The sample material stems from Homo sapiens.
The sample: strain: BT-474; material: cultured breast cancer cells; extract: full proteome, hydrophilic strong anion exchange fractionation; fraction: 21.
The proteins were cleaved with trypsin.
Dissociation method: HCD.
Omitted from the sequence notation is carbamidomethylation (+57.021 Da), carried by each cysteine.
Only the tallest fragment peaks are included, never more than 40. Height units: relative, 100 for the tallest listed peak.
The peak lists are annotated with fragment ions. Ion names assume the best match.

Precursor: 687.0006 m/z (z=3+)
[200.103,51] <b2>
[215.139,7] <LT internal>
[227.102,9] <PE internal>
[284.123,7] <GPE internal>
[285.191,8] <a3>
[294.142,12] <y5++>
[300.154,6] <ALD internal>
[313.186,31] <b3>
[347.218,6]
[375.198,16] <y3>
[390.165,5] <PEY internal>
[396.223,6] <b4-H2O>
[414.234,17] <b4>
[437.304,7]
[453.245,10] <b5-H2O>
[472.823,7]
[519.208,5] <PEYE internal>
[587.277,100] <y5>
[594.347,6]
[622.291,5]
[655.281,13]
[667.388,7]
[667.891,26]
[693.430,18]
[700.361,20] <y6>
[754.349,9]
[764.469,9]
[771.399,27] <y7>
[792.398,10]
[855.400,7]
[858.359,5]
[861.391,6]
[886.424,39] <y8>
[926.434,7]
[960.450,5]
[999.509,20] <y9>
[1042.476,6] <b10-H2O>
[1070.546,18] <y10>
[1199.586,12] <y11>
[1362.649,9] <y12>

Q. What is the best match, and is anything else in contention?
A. (+43.01)-GVLTGPEYEALDALPDAER [almost certain]

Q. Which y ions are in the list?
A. y3, y5, y6, y7, y8, y9, y10, y11 and y12.